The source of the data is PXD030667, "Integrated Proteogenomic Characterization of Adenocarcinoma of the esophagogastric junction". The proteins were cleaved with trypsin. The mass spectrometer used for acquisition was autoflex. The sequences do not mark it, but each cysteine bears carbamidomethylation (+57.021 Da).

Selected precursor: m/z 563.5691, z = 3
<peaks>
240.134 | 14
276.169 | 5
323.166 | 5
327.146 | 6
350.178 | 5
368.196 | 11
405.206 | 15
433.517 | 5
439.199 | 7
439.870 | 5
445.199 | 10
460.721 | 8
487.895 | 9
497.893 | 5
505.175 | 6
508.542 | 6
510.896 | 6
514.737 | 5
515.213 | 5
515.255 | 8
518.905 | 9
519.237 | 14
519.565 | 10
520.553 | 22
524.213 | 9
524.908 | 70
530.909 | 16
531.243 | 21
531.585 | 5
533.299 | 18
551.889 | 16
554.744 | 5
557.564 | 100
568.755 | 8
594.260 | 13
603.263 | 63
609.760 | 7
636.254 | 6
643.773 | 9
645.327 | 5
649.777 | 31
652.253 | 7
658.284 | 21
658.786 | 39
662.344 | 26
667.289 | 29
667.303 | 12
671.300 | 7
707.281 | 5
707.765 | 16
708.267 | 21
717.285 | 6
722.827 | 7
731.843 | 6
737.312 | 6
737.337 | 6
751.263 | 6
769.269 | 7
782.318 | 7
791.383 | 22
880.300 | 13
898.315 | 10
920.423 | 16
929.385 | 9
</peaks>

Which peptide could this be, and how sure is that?
EKQS[Phospho]SEEEEKETR, probability 90%; alternatively EKQSS[Phospho]EEEEKETR, probability 5%

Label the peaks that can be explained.
b2-H2O 240.134, y2 276.169, y5-NH3 2+ 323.166, b3-H2O 368.196, y3 405.206, y7 2+ 460.721, b8-H2O 2+ 505.175, y12 3+ 520.553, p-H3PO4 3+ 530.909, p-H3PO4 3+ iso1 531.243, y4 533.299, p-H2O 3+ 557.564, y9 2+ 568.755, y10-H3PO4 2+ 603.263, y5-NH3 645.327, y10 2+ 652.253, b11-H3PO4 2+ 658.284, y5 662.344, y11-H3PO4 2+ 667.303, b6-H3PO4 671.300, b11 2+ 707.281, y11-NH3 2+ 707.765, y11-NH3 2+ iso1 708.267, b6-H2O 751.263, b6 769.269, y6 791.383, b7-H2O 880.300, b7 898.315, y7 920.423, b8-H3PO4 929.385